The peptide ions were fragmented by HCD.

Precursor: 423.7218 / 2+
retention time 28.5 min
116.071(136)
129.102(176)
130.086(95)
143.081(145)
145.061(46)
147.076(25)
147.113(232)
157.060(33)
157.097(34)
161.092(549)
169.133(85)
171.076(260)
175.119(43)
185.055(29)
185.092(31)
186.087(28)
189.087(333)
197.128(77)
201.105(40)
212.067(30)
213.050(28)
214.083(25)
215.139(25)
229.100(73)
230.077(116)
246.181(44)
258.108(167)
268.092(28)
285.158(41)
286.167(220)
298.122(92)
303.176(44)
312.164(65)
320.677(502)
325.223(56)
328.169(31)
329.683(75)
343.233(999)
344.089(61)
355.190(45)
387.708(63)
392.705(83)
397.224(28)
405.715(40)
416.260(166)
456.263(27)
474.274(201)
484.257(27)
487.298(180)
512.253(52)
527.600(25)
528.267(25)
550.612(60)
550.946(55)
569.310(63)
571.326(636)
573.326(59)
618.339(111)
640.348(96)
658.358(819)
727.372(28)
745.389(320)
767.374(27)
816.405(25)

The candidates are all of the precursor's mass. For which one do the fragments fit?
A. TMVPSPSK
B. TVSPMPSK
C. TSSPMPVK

C

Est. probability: 99%
Ions assigned: y1 147.113, y2 246.181, y3 343.233, y4 474.274, y5 571.326, y5²⁺ 286.167, y6 658.358, y6²⁺ 329.683, y7 745.389, b2 189.087, y1-H2O 129.102, y1-NH3 130.086, y3-H2O 325.223, y4-H2O 456.263, y6-H2O 640.348, y6-H2O²⁺ 320.677, y7-H2O 727.372, b2-H2O 171.076, b3-H2O 258.108, a2 161.092, internal SP-CO 157.097, internal PV-CO 169.133, internal SP 185.092, internal PV 197.128, internal PM-CO 201.105, internal PM 229.100, internal MPV 328.169